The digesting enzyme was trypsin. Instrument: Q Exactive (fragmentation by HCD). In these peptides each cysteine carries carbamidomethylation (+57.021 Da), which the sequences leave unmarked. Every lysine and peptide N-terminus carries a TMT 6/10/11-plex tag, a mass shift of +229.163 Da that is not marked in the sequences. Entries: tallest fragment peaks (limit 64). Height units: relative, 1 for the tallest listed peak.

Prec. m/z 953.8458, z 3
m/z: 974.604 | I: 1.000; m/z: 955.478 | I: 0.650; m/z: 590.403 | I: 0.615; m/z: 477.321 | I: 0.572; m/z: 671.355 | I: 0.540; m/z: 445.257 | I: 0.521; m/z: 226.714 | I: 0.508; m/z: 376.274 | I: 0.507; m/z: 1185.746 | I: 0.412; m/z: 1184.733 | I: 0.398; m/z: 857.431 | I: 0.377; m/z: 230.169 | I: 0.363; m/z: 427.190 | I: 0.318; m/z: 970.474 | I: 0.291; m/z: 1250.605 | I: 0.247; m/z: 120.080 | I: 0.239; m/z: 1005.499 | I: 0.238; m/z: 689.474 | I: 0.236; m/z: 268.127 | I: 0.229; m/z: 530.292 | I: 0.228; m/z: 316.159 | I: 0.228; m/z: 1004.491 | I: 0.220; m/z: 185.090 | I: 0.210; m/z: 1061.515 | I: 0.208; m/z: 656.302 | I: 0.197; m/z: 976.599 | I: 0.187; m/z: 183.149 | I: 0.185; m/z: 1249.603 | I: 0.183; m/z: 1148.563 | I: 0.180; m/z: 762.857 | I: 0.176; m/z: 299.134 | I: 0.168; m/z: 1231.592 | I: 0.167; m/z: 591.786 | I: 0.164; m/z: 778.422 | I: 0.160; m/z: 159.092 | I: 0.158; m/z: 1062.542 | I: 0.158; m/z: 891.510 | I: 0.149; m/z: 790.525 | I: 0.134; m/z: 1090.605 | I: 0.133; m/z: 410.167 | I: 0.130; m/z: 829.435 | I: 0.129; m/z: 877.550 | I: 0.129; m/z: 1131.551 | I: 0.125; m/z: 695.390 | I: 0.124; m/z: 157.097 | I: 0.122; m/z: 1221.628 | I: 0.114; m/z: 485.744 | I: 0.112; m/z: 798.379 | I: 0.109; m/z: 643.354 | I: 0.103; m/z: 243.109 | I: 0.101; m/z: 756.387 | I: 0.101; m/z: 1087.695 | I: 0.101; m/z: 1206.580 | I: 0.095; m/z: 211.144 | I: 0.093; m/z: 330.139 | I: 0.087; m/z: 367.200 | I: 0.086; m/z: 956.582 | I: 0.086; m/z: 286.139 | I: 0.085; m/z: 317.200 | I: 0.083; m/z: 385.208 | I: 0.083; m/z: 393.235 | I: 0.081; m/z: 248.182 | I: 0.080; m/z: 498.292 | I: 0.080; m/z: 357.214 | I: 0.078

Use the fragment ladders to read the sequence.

Precursor (3+) at m/z 953.8458: neutral mass 2858.516 Da.

y series, C-terminal residue first, counted from water plus a proton (19.018):
y1 376.274: +357.256 = K(+229.16)
y2 477.321: +101.047 = T
y3 590.403: +113.082 = L/I
y4 689.474: +99.071 = V
y5 790.525: +101.051 = T
y6 877.550: +87.025 = S
y7 974.604: +97.054 = P
y8 1087.695: +113.091 = L/I
y9 1184.733: +97.038 = P
The gap from the last y ion to the whole peptide (MH+) is 1674.79, which corresponds to a gap, left open

For the b series, read from the N-terminus and start from a proton (1.007):
b1 317.200: +316.193 = S with the terminal +229.16
b2 445.257: +128.057 = Q
b4 671.355: +226.098 = a gap that fits E + P (order open)
b5 857.431: +186.076 = W
b6 1004.491: +147.060 = F
b7 1061.515: +57.024 = G
b8 1148.563: +87.048 = S
b9 1249.603: +101.040 = T

Joining the ladders at b 1249.603 and y 1184.733: 426.19 = a gap, left open

These steps get as far as SQ[gap 226.098]WFGST[gap 426.19]PLPSTVLTK, leaving the gaps open. Leu and Ile weigh the same, so both are written L.

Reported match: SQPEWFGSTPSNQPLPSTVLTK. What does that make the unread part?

226.098: PE, 226.095 by calculation
426.19: PSNQ, 426.186 by calculation
The whole peptide comes to 2858.522 Da, against 2858.516 measured.

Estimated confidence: 99%
Marked peaks: 120.08 imm. F | 157.10 internal PS-CO | 159.09 imm. W | 183.15 internal PL-CO | 185.09 internal PS | 211.14 internal PL | 230.17 whole tag | 243.11 internal NQ | 268.13 internal STP-H2O | 286.14 internal STP | 299.13 internal PSN | 317.20 b1 | 330.14 internal SNQ | 376.27 y1 | 385.21 internal PSTV | 427.19 internal PSNQ | 445.26 b2 | 477.32 y2 | 498.29 internal PSTVL | 590.40 y3 | 643.35 a4 | 671.36 b4 | 689.47 y4 | 790.53 y5 | 829.44 a5 | 857.43 b5 | 877.55 y6 | 956.58 y7-H2O | 974.60 y7 | 1004.49 b6 | 1005.50 b6 M+1 | 1061.52 b7 | 1087.70 y8 | 1148.56 b8 | 1184.73 y9 | 1185.75 y9 M+1 | 1231.59 b9-H2O | 1249.60 b9 | 1250.61 b9 M+1